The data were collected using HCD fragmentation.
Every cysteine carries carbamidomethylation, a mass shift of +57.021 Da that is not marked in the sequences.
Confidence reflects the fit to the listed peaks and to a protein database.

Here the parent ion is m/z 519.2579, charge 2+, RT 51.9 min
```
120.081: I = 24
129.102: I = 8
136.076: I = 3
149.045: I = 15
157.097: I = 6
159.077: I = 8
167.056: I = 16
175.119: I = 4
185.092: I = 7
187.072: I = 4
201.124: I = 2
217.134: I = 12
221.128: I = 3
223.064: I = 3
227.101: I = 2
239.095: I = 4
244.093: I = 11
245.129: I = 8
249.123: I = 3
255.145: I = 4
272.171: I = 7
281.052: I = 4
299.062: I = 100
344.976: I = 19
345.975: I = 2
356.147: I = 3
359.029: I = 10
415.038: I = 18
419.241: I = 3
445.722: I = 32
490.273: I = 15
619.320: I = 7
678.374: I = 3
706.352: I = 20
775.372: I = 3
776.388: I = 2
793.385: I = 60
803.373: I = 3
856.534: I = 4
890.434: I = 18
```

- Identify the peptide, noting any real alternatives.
  1. FPSSEAFPR (99%)

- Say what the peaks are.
  120.081 [imm. F], 157.097 [internal PS-CO], 175.119 [y1+], 185.092 [internal PS], 217.134 [a2+], 245.129 [b2+], 255.145 [y2-NH3+], 272.171 [y2+], 419.241 [y3+], 445.722 [y8++], 490.273 [y4+], 619.320 [y5+], 706.352 [y6+], 775.372 [y7-H2O+], 793.385 [y7+], 890.434 [y8+]

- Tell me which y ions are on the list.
  y1, y2, y3, y4, y5, y6, y7 and y8.